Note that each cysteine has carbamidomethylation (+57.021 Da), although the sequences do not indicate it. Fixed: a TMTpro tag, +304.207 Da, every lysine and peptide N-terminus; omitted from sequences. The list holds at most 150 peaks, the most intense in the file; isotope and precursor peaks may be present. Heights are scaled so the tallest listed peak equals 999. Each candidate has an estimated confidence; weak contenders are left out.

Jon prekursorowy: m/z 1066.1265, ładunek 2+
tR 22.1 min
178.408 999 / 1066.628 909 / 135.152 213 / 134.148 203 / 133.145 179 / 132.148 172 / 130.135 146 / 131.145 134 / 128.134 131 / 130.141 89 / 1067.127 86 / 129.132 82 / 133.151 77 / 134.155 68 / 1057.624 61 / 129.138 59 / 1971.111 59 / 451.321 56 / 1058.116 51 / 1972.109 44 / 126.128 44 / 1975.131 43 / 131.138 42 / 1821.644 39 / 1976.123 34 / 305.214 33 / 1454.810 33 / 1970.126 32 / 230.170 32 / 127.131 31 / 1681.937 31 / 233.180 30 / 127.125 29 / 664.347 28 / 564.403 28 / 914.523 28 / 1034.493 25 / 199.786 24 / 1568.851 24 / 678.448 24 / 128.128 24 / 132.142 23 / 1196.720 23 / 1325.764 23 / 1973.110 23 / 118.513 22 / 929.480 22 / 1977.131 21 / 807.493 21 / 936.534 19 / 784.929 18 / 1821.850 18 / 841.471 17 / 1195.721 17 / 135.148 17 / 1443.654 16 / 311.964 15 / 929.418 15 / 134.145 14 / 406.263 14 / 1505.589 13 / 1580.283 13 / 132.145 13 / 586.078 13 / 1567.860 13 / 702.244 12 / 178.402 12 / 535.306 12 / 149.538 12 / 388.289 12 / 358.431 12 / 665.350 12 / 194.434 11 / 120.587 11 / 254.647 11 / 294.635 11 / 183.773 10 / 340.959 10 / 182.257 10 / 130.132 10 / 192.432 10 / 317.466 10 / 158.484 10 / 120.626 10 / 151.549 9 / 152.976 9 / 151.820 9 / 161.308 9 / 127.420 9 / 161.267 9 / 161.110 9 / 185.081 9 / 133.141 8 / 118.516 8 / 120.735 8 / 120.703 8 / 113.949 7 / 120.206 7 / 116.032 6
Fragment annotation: 451.321 y1, 564.403 y2, 678.448 y3, 807.493 y4, 936.534 y5, 406.263 b1, 535.306 b2, 664.347 b3, 1195.721 b5, 1567.860 b8, 1057.624 prec-NH3++, 305.214 intact tag, 126.128 reporter, 127.125 reporter, 127.131 reporter, 128.128 reporter, 128.134 reporter, 129.132 reporter, 129.138 reporter, 130.132 reporter, 130.135 reporter, 130.141 reporter, 131.138 reporter, 131.145 reporter, 132.142 reporter, 132.145 reporter, 132.148 reporter, 133.141 reporter, 133.145 reporter, 133.151 reporter, 134.145 reporter, 134.148 reporter, 134.155 reporter, 135.148 reporter, 135.152 reporter, 665.350 b3 iso1, 1058.116 prec-NH3++ iso1, 1196.720 b5 iso1
Candidate: TEEVKEENLK, probability 90%
PTMs: only the fixed ones
Precursor error: +1.4 ppm
Backbone bonds with an ion: 8 of 9
Protein: WD repeat and HMG-box DNA-binding protein 1 (WDHD1, O75717)
Location: 989-998
Protein's organism: Homo sapiens
Precursor neutral mass: 2130.238 Da
Order not fixed by the main ion series: V4-K5

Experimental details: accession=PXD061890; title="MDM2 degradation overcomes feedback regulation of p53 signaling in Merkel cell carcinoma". Material from Homo sapiens was analysed. The study tests whether degrading MDM2 (KTX-049, KT-253) activates p53 more potently than inhibiting it (DS-3032) in Merkel cell carcinoma. In this dataset, virus-positive MCC cell lines MKL-1 and WaGa were treated in triplicate with DMSO, KTX-049 or DS-3032 for 1 or 24 h. Their proteomes were profiled by TMT multiplexing, with each run being one fraction of a cell-line plex. Peptides were produced with trypsin as the protease. Fragmentation: HCD; instrument: Orbitrap Fusion Lumos.